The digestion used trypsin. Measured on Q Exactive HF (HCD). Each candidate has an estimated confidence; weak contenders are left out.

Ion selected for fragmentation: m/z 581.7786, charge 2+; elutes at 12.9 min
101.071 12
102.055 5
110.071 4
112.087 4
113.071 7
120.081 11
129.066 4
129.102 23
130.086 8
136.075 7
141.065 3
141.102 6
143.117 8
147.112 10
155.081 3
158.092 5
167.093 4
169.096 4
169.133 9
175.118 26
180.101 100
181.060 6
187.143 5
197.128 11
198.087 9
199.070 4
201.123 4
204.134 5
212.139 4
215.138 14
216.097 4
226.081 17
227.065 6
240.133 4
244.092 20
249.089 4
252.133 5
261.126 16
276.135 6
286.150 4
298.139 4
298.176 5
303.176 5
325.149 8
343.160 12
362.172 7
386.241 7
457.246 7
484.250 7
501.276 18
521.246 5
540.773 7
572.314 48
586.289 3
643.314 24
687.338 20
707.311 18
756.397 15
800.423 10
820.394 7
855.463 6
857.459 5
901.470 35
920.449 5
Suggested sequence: QDVLGEAM(+15.99)QR, probability 99%
Modified residues: oxidation on M8
Theoretical neutral mass: 1161.5448 Da
Explained intensity: 30%
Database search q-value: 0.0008
Stretches of unproven order: Q1-D2, G5-E6, A7-M8
Ions assigned: 175.118 y(1), 303.176 y(2), 521.246 y(4), 707.311 y(6), 820.394 y(7), 244.092 b(2), 343.160 b(3), 158.092 y(1)-NH3, 286.150 y(2)-NH3, 586.289 y(5)-CH4SO, 643.314 y(6)-CH4SO, 756.397 y(7)-CH4SO, 855.463 y(8)-CH4SO, 226.081 b(2)-H2O, 227.065 b(2)-NH3, 325.149 b(3)-H2O, 101.071 a(1), 216.097 a(2), 102.055 immonium E, 112.087 immonium R-NH3